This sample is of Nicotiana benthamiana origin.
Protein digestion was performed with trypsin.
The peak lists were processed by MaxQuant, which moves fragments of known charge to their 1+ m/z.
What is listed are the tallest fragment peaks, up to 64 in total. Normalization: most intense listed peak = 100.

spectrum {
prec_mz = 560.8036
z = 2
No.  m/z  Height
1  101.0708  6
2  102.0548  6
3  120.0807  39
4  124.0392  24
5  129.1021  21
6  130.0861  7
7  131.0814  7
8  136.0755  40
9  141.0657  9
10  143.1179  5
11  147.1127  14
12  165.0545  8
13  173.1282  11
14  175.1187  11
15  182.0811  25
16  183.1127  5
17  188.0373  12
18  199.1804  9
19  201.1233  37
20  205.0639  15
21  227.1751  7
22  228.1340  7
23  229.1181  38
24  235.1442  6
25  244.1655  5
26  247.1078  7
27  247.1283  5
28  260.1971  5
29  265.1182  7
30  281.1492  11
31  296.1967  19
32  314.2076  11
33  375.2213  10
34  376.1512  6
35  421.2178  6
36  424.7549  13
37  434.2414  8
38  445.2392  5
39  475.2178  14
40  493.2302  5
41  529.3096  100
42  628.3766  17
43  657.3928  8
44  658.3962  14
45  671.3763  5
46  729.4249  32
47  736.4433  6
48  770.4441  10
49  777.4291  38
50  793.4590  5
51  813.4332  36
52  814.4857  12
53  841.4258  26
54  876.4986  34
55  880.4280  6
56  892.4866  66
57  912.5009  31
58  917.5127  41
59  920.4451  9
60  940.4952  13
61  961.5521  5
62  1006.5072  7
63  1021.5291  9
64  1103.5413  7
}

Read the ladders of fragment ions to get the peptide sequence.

Precursor: m/z 560.8036; charge: 2+; neutral mass: 1119.593 Da.

y ladder from the C-terminus, baseline water + proton = 19.018:
y1 175.1187: +156.1009 = R
y? 529.3096: +354.1909 = a gap (residues unknown)
y? 628.3766: +99.0670 = V
y? 729.4249: +101.0483 = T
y? 892.4866: +163.0617 = Y
y? 1021.5291: +129.0425 = E
MH+ minus the last y ion: 99.07 = V

In the b series, reading runs from the N-terminus and begins at a proton (1.007):
b2 229.1181: +228.1108 = a gap that may be D + L/I, or E + V, or M + P (this step gives no order)
b4 493.2302: +264.1121 = a gap that may be T + Y (this step gives no order)

What the steps support is VEYTV{354.1909}R; they leave the rest open.

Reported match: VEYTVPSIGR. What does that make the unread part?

- PSIG: calculated 354.190, observed 354.1909
Peptide mass: 1119.592 Da (calculated).

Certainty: almost certain, 99%
Annotation:
102.0548  imm(E)
136.0755  imm(Y)
175.1187  y1
201.1233  a2
229.1181  b2
475.2178  b4-18
493.2302  b4
529.3096  y5
628.3766  y6
729.4249  y7
892.4866  y8
1021.5291  y9